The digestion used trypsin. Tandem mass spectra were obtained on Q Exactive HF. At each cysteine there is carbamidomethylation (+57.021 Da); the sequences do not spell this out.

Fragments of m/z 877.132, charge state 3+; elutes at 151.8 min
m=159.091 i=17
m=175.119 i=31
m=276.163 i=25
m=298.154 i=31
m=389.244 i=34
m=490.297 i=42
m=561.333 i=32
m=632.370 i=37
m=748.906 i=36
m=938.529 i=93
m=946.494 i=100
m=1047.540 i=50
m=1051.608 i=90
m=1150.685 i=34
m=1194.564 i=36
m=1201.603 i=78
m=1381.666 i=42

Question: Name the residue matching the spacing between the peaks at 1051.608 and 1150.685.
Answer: The residue mass of valine (V) is 99.068, which matches the gap of 99.077.

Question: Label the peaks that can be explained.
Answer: y1 175.119 | y2 276.163 | y3 389.244 | y4 490.297 | y5 561.333 | y6 632.370 | y9 946.494 | y10 1047.540 | y11 1194.564 | b9 938.529 | b10 1051.608 | b11 1150.685

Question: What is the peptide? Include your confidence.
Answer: AAVKPQETLLVVDAM[+15.9949]TGQEAATLTR
Reliability: secure, 99%

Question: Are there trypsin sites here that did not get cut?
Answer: Zero.

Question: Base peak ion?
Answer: At m/z 946.494 the ion is y9, which denotes the last 9 residues (GQEAATLTR), charge 1+.

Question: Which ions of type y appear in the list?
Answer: y1, y2, y3, y4, y5, y6, y9, y10 and y11.